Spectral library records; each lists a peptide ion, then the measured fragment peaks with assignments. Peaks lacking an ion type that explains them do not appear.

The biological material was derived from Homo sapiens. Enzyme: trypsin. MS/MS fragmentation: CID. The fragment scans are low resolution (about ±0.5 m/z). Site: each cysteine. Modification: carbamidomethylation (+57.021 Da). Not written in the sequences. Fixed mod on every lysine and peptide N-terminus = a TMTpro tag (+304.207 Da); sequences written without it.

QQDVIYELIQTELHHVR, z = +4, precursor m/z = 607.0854
338.9, 109 b(3)++
388.4, 187 b(4)++
433.3, 67 b(1)
445.0, 153 b(5)++
446.4, 34 y(7)++
510.6, 48 y(8)++
513.6, 183 y(12)+++
551.3, 157 y(13)+++
567.1, 197 y(9)++
623.7, 126 y(10)++
647.4, 48 b(8)++
676.5, 252 b(3)
677.5, 49 b(3) 13C
688.2, 245 y(11)++
769.8, 999 y(12)++
775.6, 217 b(4)
776.6, 66 b(4) 13C
826.4, 812 y(13)++
875.9, 112 y(14)++
888.7, 93 b(5)
889.7, 28 b(5) 13C
P(correct): 0.99

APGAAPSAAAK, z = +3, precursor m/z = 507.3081
416.0, 143 y(6)-H2O++
419.8, 85 b(7)-H2O++
425.0, 370 y(6)++
428.9, 40 b(7)++
451.4, 646 y(1)
452.5, 55 y(1) 13C
455.4, 698 b(2)-H2O or b(8)-H2O++
464.5, 622 b(8)++
490.9, 97 b(9)-H2O++
499.9, 340 b(9)++
522.5, 544 y(2)
523.5, 41 y(2) 13C
535.5, 999 b(10)++
575.5, 30 y(3)-H2O
593.6, 290 y(3)
594.6, 31 y(3) 13C
601.5, 41 b(4)
664.6, 45 y(4)
672.6, 446 b(5)
673.6, 67 b(5) 13C
P(correct): 0.99

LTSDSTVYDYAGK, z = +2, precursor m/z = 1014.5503
418.4, 335 b(1)
451.3, 297 y(1)
508.4, 495 y(2)
579.4, 388 y(3)
721.5, 914 b(4)
742.6, 978 y(4)
743.6, 215 y(4) 13C
857.6, 396 y(5)
881.6, 479 a(6)
891.7, 190 b(6)-H2O
909.6, 185 b(6)
990.7, 540 b(7)-H2O
991.7, 194 b(7)-H2O 13C
1005.8, 289 precursor-H2O++
1020.7, 297 y(6)
1119.7, 183 y(7)
1171.8, 274 b(8)
1220.7, 200 y(8)
1286.8, 999 b(9)
1287.8, 205 b(9) 13C
1307.9, 695 y(9)
1308.8, 275 y(9) 13C
1449.9, 167 b(10)
1509.9, 202 y(11)
1520.9, 250 b(11)
1578.0, 146 b(12)
1611.0, 387 y(12)
P(correct): 0.99

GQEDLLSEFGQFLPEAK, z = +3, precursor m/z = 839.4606
374.9, 92 y(4)++
431.4, 32 y(5)++
451.4, 104 y(1)
452.4, 20 y(1) 13C
522.4, 50 y(2)
523.5, 14 y(2) 13C
579.8, 37 b(8)-H2O++
651.4, 21 y(3)
662.6, 95 b(9)++
691.0, 58 b(10)++
730.5, 22 y(4)-H2O
746.0, 22 b(11)-H2O++
748.5, 999 y(4)
749.5, 334 y(4) 13C
755.1, 63 b(11)++
828.8, 605 b(12)++
847.5, 31 b(5)
848.5, 14 b(5) 13C
861.6, 136 y(5)
862.6, 64 y(5) 13C
885.3, 712 b(13)++
960.6, 163 b(6)
961.6, 74 b(6) 13C
1008.7, 35 y(6)
1009.8, 23 y(6) 13C
1047.7, 21 b(7)
1048.7, 13 b(7) 13C
1380.8, 14 b(10)
1655.9, 12 b(12)
1769.1, 29 b(13)
P(correct): 0.99

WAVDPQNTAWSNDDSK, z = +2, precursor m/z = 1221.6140
463.4, 49 a(1)
491.5, 110 b(1)
538.5, 140 y(2)
539.5, 24 y(2) 13C
562.5, 110 b(2)
563.4, 30 b(2) 13C
633.5, 25 a(3)
653.5, 71 y(3)
654.6, 12 y(3) 13C
661.6, 110 b(3)
662.6, 50 b(3) 13C
768.5, 27 y(4)
769.5, 13 y(4) 13C
776.6, 999 b(4)
777.6, 390 b(4) 13C
882.7, 37 y(5)
883.7, 24 y(5) 13C
969.7, 199 y(6)
970.7, 88 y(6) 13C
1001.8, 43 b(6)
1002.8, 16 b(6) 13C
1115.8, 49 b(7)
1116.7, 30 b(7) 13C
1155.8, 151 y(7)
1156.8, 81 y(7) 13C
1199.0, 21 b(8)-H2O
1200.1, 15 b(8)-H2O 13C
1270.0, 26 b(9)-H2O
1287.9, 76 b(9)
1289.0, 68 b(9) 13C
1327.9, 48 y(9)
1329.0, 43 y(9) 13C
1442.0, 48 y(10)
1443.0, 49 y(10) 13C
1474.1, 73 b(10)
1475.1, 73 b(10) 13C
1561.1, 20 b(11)
1562.1, 16 b(11) 13C
1650.1, 128 y(12)-NH3
1651.1, 78 y(12)-NH3 13C
1667.2, 752 y(12)
1668.2, 877 y(12) 13C
1782.2, 82 y(13)
1783.2, 98 y(13) 13C
P(correct): 0.99